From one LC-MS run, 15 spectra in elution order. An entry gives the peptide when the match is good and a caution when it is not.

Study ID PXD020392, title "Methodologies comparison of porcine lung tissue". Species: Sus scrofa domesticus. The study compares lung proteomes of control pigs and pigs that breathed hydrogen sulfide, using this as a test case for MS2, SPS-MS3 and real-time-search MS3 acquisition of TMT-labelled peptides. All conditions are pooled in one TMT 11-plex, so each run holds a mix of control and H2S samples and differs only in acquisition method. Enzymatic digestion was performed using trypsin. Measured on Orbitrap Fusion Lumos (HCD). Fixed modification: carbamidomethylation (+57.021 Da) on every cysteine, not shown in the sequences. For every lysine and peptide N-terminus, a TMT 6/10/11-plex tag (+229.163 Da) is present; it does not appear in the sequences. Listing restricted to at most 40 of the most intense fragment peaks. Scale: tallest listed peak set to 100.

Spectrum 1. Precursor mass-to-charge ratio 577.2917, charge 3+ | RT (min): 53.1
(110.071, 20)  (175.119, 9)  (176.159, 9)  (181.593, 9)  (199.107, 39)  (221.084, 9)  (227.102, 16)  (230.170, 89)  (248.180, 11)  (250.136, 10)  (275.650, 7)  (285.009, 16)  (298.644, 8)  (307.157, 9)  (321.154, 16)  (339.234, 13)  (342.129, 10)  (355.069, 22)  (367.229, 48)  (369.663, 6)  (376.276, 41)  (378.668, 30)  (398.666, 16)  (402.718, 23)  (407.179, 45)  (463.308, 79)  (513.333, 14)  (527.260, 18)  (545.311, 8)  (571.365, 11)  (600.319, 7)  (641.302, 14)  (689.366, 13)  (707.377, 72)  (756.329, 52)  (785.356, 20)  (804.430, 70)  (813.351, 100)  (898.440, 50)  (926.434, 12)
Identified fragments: 813.351 is b5, 230.170 is whole tag, 463.308 is y2, 707.377 is y4, 804.430 is y5, 756.329 is b4, 898.440 is a6, 367.229 is b1, 407.179 is b5^2, 376.276 is y1, 199.107 is internal PE-CO, 378.668 is b4^2, 402.718 is y5^2, 110.071 is immonium H, 785.356 is a5, 527.260 is b2, 398.666 is b5-NH3^2, 227.102 is internal PE, 321.154 is b3^2, 641.302 is b3, 689.366 is y4-H2O, 339.234 is a1, 926.434 is b6, 342.129 is internal PED, 369.663 is b4-H2O^2
Proposed sequence: HCNN[+0.9840]GIPEDSK (0.99)
Species: Sus scrofa | Order not shown by the fragments: E8-D9

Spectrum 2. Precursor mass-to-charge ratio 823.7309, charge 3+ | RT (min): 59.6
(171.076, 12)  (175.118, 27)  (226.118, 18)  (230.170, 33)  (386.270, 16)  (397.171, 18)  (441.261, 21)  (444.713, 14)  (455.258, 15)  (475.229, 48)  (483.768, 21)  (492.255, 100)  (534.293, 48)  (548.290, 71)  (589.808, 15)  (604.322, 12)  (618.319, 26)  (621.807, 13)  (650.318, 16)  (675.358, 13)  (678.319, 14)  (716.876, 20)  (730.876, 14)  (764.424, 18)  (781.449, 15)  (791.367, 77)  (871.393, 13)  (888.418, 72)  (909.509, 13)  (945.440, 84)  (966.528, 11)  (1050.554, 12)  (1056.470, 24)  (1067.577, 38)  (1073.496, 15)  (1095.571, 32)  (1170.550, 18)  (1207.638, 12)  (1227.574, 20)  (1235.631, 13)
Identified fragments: 492.255 is y4, 945.440 is y9, 791.367 is y7, 888.418 is y8, 548.290 is b9^2, 475.229 is y4-NH3, 1067.577 is a9, 230.170 is whole tag, 1095.571 is b9, 175.118 is y1, 1056.470 is y10-NH3, 483.768 is b8^2, 1227.574 is y12, 764.424 is b6-NH3, 226.118 is internal PQ, 397.171 is internal PP[+15.9949]GE, 1170.550 is y11, 386.270 is b1, 650.318 is b11^2, 781.449 is b6, 455.258 is b7^2, 1073.496 is y10, 678.319 is y6, 444.713 is y8^2, 871.393 is y8-NH3, 1235.631 is b11-CH4SO, 909.509 is b7, 621.807 is b10^2, 171.076 is internal P[+15.9949]G, 966.528 is b8
Proposed sequence: RGPP[+15.9949]GAQGEM[+15.9949]GPQGPP[+15.9949]GEP[+15.9949]GFR (0.70)

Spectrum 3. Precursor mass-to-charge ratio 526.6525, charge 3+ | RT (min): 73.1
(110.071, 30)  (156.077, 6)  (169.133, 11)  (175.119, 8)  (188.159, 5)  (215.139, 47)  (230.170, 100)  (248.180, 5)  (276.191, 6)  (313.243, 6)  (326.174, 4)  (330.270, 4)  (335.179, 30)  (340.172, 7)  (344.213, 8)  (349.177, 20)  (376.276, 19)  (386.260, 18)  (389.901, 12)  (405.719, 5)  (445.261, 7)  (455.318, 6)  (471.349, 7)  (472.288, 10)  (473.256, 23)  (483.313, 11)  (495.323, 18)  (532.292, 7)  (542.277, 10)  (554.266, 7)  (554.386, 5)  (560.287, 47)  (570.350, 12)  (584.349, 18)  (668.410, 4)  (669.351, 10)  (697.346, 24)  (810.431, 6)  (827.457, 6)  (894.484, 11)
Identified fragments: 230.170 is whole tag, 560.287 is b3, 215.139 is y2, 110.071 is immonium H, 697.346 is b4, 473.256 is b2, 349.177 is b4^2, 584.349 is b6^2, 669.351 is a4, 542.277 is b3-H2O, 344.213 is b1, 445.261 is a2, 471.349 is internal LK, 532.292 is a3, 340.172 is b4-H2O^2, 810.431 is b5, 455.318 is internal KP, 554.386 is internal KPV, 405.719 is b5^2
Proposed sequence: NESHLKPVPV (0.99)
Order not shown by the fragments: P7-V8, P9-V10

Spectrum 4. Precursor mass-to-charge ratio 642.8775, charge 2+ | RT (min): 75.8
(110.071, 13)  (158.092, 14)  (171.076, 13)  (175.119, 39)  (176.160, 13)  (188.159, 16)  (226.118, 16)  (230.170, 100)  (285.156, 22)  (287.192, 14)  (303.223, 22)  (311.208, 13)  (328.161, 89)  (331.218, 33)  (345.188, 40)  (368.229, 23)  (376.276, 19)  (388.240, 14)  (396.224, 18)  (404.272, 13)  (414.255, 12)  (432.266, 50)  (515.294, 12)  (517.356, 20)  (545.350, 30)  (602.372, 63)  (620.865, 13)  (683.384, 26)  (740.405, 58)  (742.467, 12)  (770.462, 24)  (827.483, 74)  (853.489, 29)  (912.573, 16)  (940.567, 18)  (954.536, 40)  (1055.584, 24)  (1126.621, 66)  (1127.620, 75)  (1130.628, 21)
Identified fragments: 230.170 is whole tag, 328.161 is y3-NH3, 827.483 is b7, 602.372 is b4, 740.405 is y8, 432.266 is b2, 345.188 is y3, 954.536 is y10, 175.119 is y1, 331.218 is b1, 545.350 is b3, 853.489 is y9, 683.384 is y7, 770.462 is b6, 285.156 is y6-NH3^2, 303.223 is a1, 517.356 is a3, 940.567 is b8, 912.573 is a8, 226.118 is internal GPA, 158.092 is y1-NH3, 171.076 is internal P[+15.9949]G, 404.272 is a2, 742.467 is a6, 414.255 is b2-H2O, 515.294 is y5
Proposed sequence: TTIGPAGLP[+15.9949]GR (0.75)

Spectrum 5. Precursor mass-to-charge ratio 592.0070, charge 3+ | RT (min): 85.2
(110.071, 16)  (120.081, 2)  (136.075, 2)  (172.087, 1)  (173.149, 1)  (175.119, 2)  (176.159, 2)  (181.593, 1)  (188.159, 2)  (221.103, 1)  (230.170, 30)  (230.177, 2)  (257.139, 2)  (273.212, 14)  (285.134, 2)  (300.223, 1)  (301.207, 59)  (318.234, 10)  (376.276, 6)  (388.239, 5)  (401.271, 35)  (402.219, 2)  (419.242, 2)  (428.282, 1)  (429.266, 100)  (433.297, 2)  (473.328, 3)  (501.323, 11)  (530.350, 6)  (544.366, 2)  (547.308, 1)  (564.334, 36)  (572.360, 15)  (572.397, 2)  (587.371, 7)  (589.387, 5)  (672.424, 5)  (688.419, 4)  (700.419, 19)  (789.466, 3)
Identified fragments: 301.207 is b1, 230.170 is whole tag, 700.419 is b5, 110.071 is immonium H, 572.360 is b4, 273.212 is a1, 501.323 is b3, 587.371 is y4, 530.350 is y3, 376.276 is y1, 672.424 is a5, 388.239 is b2, 688.419 is y5, 473.328 is a3, 789.466 is y6, 433.297 is y2, 419.242 is b6^2, 120.081 is immonium F, 544.366 is a4, 285.134 is internal HF, 257.139 is internal HF-CO
Proposed sequence: ASLAQHFTTGPGK selected as M+1 (0.99)
Species: Sus scrofa | Order not shown by the fragments: none

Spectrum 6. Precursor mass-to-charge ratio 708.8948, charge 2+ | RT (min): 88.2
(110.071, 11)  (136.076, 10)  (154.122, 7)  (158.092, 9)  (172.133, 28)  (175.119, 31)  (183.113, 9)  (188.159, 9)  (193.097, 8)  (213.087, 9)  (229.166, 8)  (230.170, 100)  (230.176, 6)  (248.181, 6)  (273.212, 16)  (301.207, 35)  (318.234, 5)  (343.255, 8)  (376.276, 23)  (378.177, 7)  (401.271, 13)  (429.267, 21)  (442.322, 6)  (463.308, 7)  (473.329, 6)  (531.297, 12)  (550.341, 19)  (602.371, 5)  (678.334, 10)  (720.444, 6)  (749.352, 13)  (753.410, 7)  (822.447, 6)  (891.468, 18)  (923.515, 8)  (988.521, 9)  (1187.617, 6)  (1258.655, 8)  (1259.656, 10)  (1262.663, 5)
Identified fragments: 230.170 is whole tag, 301.207 is b1, 175.119 is y1, 429.267 is b2, 891.468 is y9, 273.212 is a1, 401.271 is a2, 136.076 is immonium Y, 988.521 is y10, 158.092 is y1-NH3, 923.515 is b8, 753.410 is b6, 378.177 is y3-NH3, 822.447 is y8
Proposed sequence: AQPS[-18.0106]ASLGVGYR (0.85) / AQPSAS[-18.0106]LGVGYR (0.05)
Order not shown by the fragments: A5-S6, L7-G8, V9-Y11

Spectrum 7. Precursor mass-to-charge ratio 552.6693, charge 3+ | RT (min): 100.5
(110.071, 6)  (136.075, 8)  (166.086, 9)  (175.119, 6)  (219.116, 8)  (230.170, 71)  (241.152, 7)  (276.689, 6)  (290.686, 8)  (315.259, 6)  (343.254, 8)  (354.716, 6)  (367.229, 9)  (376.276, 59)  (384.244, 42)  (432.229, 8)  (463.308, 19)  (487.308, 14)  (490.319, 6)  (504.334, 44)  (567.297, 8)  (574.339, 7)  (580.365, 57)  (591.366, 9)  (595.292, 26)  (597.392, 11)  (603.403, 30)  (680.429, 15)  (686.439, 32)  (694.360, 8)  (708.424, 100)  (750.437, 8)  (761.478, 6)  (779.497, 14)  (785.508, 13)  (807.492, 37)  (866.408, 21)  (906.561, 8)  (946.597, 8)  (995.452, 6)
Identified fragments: 708.424 is b5, 230.170 is whole tag, 376.276 is y1, 580.365 is b4, 504.334 is y2, 384.244 is b2, 807.492 is b6, 686.439 is y4-CH4SO, 603.403 is y3, 680.429 is a5, 487.308 is y2-NH3, 779.497 is a6, 785.508 is y5-CH4SO, 906.561 is b7, 750.437 is y4
Proposed sequence: PGPVQVVM[+15.9949]VQK (0.99)
Species: Sus scrofa | Order not shown by the fragments: P1-G2, P3-V4

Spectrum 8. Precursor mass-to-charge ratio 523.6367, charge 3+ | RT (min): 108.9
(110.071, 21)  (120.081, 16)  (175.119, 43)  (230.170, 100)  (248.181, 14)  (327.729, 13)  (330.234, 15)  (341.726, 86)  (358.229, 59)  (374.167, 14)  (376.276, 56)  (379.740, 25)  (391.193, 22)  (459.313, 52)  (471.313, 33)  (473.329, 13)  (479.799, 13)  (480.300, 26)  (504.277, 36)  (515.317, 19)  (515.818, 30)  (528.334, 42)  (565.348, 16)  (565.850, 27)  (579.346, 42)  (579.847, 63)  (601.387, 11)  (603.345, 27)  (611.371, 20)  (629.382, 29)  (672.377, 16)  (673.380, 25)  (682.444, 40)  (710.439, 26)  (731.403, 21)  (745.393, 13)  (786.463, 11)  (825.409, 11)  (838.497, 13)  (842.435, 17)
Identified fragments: 230.170 is whole tag, 358.229 is b1, 175.119 is y1, 528.334 is b3, 682.444 is a5, 504.277 is y4, 471.313 is b2, 603.345 is y5, 710.439 is b5, 391.193 is y3, 731.403 is y6, 611.371 is b4, 842.435 is y7-NH3, 330.234 is a1, 374.167 is y3-NH3, 838.497 is b6
Proposed sequence: QLGT[-18.0106]VQQVISER (0.60)

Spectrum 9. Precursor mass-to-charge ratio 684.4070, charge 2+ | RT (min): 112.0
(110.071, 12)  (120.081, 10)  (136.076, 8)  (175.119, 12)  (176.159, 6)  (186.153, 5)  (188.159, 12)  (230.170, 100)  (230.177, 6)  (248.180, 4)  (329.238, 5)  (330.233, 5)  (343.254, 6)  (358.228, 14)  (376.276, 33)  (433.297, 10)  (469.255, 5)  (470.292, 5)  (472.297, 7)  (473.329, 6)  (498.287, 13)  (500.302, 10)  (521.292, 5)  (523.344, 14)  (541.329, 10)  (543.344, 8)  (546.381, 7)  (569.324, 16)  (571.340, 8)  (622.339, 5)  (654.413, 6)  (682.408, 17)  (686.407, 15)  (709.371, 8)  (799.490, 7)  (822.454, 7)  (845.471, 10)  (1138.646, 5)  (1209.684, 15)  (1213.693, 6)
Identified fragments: 230.170 is whole tag, 376.276 is y1, 682.408 is b5, 569.324 is b4, 686.407 is y3, 523.344 is y2, 498.287 is b3, 845.471 is b6, 120.081 is immonium F, 541.329 is a4, 136.076 is immonium Y, 799.490 is y4, 654.413 is a5, 470.292 is a3
Proposed sequence: PGNALYFK (0.99)
Order not shown by the fragments: P1-N3

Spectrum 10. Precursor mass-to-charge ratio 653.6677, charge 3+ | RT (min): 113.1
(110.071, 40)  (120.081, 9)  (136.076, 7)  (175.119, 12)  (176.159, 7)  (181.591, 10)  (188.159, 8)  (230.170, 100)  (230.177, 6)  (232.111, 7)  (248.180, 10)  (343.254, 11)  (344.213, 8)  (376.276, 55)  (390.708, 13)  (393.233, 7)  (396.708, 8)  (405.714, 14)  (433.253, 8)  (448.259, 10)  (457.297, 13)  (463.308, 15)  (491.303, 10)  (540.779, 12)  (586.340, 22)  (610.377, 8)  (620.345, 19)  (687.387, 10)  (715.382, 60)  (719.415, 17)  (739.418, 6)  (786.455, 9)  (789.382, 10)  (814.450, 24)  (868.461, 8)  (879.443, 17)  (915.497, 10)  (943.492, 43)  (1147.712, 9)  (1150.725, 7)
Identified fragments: 230.170 is whole tag, 715.382 is b4, 376.276 is y1, 943.492 is b6, 110.071 is immonium H, 814.450 is b5, 586.340 is b3, 620.345 is y3, 879.443 is y5, 719.415 is y4, 457.297 is b2, 540.779 is b7^2, 915.497 is a6, 491.303 is y2, 687.387 is a4, 786.455 is a5, 344.213 is b1
Proposed sequence: NLEEVEHCVEDK (0.99)
Order not shown by the fragments: none

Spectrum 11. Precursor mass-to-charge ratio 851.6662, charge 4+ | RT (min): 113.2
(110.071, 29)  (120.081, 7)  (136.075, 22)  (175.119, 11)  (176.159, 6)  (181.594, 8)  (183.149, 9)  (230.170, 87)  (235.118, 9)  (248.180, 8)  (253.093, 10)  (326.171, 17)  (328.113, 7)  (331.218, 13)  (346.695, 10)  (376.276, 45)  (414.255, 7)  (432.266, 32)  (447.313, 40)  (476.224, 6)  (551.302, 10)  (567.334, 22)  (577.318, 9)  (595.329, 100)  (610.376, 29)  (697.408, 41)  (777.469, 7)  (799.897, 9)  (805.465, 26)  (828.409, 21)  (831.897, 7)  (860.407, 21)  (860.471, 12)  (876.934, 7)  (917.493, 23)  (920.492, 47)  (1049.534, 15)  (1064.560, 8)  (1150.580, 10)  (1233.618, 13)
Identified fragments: 595.329 is b3, 230.170 is whole tag, 920.492 is b6, 376.276 is y1, 697.408 is y4, 447.313 is y2, 432.266 is b2, 110.071 is immonium H, 610.376 is y3, 805.465 is b5, 917.493 is y6, 136.075 is immonium Y, 567.334 is a3, 860.407 is b13^2, 326.171 is internal PID, 1049.534 is b7, 331.218 is b1, 1233.618 is b9-CH4SO, 860.471 is y5, 253.093 is internal HD, 1150.580 is b8, 577.318 is b3-H2O, 235.118 is internal PH, 1064.560 is y7, 120.081 is immonium F, 777.469 is a5, 831.897 is b12^2, 414.255 is b2-H2O
Proposed sequence: TTYPIDETM[+15.9949]IHDGPPHSSNFGYSYAK selected as M+1 (0.98)
Order not shown by the fragments: P4-I5, M9-D12, P14-N19

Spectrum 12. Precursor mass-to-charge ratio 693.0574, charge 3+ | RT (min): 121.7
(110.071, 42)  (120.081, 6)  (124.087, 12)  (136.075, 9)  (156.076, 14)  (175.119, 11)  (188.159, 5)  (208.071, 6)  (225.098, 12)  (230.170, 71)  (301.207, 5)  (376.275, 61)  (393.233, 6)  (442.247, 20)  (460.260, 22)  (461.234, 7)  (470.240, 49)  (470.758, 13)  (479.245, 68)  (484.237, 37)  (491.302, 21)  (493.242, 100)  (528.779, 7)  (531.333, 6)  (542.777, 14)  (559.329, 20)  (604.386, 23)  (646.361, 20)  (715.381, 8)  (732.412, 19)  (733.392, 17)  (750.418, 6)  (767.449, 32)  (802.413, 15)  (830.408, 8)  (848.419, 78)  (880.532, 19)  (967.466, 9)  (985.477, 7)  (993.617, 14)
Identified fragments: 493.242 is b7^2, 848.419 is b6, 230.170 is whole tag, 376.275 is y1, 110.071 is immonium H, 484.237 is b7-H2O^2, 767.449 is y4, 604.386 is y3, 460.260 is b2, 491.302 is y2, 646.361 is b4, 442.247 is b2-H2O, 559.329 is b3, 880.532 is y5, 733.392 is b5, 542.777 is b8^2, 993.617 is y6, 967.466 is b7-H2O, 136.075 is immonium Y, 715.381 is b5-H2O, 830.408 is b6-H2O, 985.477 is b7, 750.418 is y4-NH3, 531.333 is a3
Proposed sequence: TEVSSN[+0.9840]HVLIYLDK (0.99)
Order not shown by the fragments: T1-E2

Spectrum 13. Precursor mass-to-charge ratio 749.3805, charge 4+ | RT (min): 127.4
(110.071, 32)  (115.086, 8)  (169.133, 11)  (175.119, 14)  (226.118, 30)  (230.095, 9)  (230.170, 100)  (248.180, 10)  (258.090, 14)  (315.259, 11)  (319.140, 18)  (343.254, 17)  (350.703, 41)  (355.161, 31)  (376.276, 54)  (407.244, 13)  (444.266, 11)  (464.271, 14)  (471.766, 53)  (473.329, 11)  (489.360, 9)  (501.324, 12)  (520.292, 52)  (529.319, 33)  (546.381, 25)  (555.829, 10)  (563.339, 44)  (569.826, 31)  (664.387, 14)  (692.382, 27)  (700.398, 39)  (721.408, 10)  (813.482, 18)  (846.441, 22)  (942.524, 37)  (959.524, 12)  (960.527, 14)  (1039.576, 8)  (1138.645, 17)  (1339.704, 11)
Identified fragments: 230.170 is whole tag, 471.766 is b6^2, 520.292 is b7^2, 563.339 is b3, 350.703 is b4^2, 700.398 is b4, 942.524 is b6, 110.071 is immonium H, 569.826 is b8^2, 355.161 is internal PQE, 226.118 is internal PQ, 813.482 is b5, 319.140 is y2, 1138.645 is b8, 464.271 is b2, 258.090 is internal PC, 407.244 is b5^2, 230.095 is internal PC-CO, 1039.576 is b7
Proposed sequence: SFVHLEPVPQELPCGQTQTVQAHY (0.90)
Order not shown by the fragments: S1-F2, P9-A22, H23-Y24

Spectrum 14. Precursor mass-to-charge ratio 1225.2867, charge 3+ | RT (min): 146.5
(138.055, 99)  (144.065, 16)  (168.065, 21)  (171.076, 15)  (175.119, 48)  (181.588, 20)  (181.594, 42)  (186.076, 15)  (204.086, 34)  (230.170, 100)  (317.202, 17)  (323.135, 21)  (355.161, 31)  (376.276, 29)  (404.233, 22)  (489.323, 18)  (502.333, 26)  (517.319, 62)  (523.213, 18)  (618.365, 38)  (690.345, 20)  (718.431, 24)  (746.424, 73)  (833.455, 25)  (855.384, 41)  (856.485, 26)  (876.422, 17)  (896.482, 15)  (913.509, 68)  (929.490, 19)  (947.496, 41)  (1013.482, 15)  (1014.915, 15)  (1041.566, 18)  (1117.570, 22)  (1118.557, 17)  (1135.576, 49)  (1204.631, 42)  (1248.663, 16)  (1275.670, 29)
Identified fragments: 230.170 is whole tag, 746.424 is b5, 913.509 is y9, 517.319 is b3, 1135.576 is b9, 175.119 is y1, 1204.631 is y11, 947.496 is b7, 618.365 is b4, 355.161 is internal PGAE, 1275.670 is y12, 856.485 is y8, 502.333 is y4, 833.455 is b6, 718.431 is a5, 1117.570 is b9-H2O, 404.233 is b2, 929.490 is b7-H2O, 489.323 is a3, 1041.566 is y10, 1118.557 is b9-NH3, 317.202 is b1, 1248.663 is b10, 896.482 is y9-NH3
Proposed sequence: SSLTQSNTSLGSDSTLSSASGSLAYQGPGAELLTR selected as M+1 (0.90)
Species: Sus scrofa | Order not shown by the fragments: T8-S9, G11-L23, P28-E31, L32-T34

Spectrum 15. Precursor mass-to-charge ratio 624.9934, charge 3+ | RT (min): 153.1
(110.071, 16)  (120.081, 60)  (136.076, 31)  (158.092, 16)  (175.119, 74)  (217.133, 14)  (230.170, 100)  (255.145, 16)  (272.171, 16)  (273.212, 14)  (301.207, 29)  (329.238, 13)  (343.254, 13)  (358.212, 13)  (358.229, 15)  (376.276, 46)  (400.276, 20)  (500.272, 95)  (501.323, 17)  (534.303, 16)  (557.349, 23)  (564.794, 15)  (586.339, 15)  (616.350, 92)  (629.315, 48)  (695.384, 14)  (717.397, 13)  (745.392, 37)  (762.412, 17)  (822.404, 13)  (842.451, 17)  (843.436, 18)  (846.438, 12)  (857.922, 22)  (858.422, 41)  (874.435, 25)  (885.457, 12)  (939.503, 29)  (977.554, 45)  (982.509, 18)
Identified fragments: 230.170 is whole tag, 616.350 is b4, 175.119 is y1, 120.081 is immonium F, 629.315 is y10^2, 977.554 is y8, 745.392 is b5, 301.207 is b1, 400.276 is b2, 501.323 is b3, 158.092 is y1-NH3, 564.794 is y9^2, 273.212 is a1, 358.212 is internal PFL, 717.397 is a5
Proposed sequence: AVTDEEPFLIFANR, carrying a sodium ion in place of a proton (+21.982 Da) at an undetermined site (0.90)